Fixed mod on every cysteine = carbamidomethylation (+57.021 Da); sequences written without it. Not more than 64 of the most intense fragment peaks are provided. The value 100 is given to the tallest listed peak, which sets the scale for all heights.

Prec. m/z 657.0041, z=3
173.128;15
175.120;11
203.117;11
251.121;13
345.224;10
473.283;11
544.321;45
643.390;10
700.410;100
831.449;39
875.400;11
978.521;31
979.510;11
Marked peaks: a2 at 173.128, y1 at 175.120, y3 at 345.224, y4 at 473.283, y5 at 544.321, y6 at 643.390, y7 at 700.410, y8 at 831.449, y9 at 978.521
Leading candidate: TVAQSGGSFGVFMGVAQGLR
Estimated probability: 90%
PTMs: none | Monoisotopic mass: 1967.9887 Da | Precursor mass error: +0.9 ppm | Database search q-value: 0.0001 | Protein: Reactive oxygen species modulator 1 (romo-1, Q93511) | Location: 62-81 | Protein's organism: Caenorhabditis elegans | Order taken from the database: T1-V11, G18-L19

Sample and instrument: The biological source of the sample is Caenorhabditis elegans. Young adult worms sonicated in PTS buffer; biotinylated proteins enriched on streptavidin agarose; reduced, alkylated, trypsin digested, detergent removed, C18 desalted. Enzyme used for proteolysis: trypsin. These are HCD spectra acquired on Q Exactive HF.